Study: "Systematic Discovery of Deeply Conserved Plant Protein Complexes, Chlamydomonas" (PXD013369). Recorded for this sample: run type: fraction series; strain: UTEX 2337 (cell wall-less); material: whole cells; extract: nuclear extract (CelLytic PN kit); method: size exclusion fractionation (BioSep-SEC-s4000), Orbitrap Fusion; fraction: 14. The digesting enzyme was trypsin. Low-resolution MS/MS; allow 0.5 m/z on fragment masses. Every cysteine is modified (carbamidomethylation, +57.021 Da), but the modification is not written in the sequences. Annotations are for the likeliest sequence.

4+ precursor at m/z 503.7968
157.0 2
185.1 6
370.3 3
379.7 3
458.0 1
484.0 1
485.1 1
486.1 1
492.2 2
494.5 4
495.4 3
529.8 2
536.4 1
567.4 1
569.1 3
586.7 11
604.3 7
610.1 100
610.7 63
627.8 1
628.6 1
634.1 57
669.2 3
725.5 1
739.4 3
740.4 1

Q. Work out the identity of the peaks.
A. 739.4 = y(7), 370.3 = y(7)++, 569.1 = y(11)++, 379.7 = y(11)+++, 669.2 = y(13)++, 529.8 = y(15)+++, 586.7 = y(17)+++, 610.1 = y(18)+++, 634.1 = y(19)+++, 185.1 = b(2), 740.4 = y(7) iso1

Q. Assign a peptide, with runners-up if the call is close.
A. LAAGLHLEAPATKPAPAQKK
Assignment confidence: 99%